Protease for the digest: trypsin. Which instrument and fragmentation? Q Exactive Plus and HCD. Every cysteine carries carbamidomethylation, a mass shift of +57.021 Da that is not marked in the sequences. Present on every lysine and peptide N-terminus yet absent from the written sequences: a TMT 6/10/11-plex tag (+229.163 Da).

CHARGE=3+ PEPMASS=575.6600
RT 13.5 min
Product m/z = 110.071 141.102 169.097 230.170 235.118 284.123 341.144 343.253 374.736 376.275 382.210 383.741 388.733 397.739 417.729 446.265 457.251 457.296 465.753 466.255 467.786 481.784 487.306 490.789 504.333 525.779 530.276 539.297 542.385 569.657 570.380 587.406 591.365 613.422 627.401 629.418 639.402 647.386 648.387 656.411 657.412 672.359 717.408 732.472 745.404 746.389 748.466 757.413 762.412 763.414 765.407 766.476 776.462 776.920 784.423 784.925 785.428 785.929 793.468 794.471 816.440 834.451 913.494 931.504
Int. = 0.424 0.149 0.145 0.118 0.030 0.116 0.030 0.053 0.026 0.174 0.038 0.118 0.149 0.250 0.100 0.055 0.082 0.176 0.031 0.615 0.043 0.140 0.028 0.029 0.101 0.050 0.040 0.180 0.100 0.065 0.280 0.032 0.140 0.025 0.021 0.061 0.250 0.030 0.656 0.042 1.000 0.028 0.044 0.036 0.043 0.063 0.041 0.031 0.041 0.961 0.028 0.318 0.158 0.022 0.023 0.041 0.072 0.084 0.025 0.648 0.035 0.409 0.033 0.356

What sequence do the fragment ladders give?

Converting the precursor at m/z 575.6600 (3+) to neutral mass gives 1723.958 Da.

y series, read from the C-terminus, starting from water plus a proton (19.018):
y1 376.275: +357.257 = K(+229.16)
y2 504.333: +128.058 = Q
y3 591.365: +87.032 = S
y4 648.387: +57.022 = G
y5 763.414: +115.027 = a gap consistent with D
y6 834.451: +71.037 = A
y7 931.504: +97.053 = P
Gap between the last y ion and the whole peptide (MH+): 793.46 = a gap, left open

b ions: N-terminus first, starting mass one proton (1.007):
b1 343.253: +342.246 = L/I with the terminal +229.16
b2 457.296: +114.043 = N
b3 570.380: +113.084 = L/I
b4 657.412: +87.032 = S
b5 794.471: +137.059 = H

Reading, N- to C-terminus: LNLSHPA[115.027 Da]GSQK (unresolved stretches are given as masses). I and L are not distinguished.

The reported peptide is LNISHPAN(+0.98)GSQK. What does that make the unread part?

- N(+0.98): calculated 115.027, observed 115.027
The whole peptide comes to 1723.962 Da, against 1723.958 measured.

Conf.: confident, 99%
Assignments:
ion	m/z
imm. H	110.071
int. PA-CO	141.102
int. PA	169.097
tag ion	230.170
int. HP	235.118
int. PAN(+0.98)	284.123
int. PAN(+0.98)G	341.144
b_1+	343.253
y_1+	376.275
y_5++	382.210
b_5-H2O++	388.733
b_5++	397.739
y_6++	417.729
b_6++	446.265
y_7-H2O++	457.251
b_2+	457.296
y_7++	466.255
b_7++	481.784
y_2-NH3+	487.306
y_2+	504.333
y_8-H2O++	525.779
b_8++	539.297
a_3+	542.385
p-H2O+++	569.657
b_3+	570.380
y_3+	591.365
a_4+	629.418
b_4-H2O+	639.402
y_4+	648.387
b_4+	657.412
y_5-H2O+	745.404
y_5-NH3+	746.389
y_5+	763.414
a_5+	766.476
b_5-H2O+	776.462
b_5+	794.471
y_6-H2O+	816.440
y_6+	834.451
y_7-H2O+	913.494
y_7+	931.504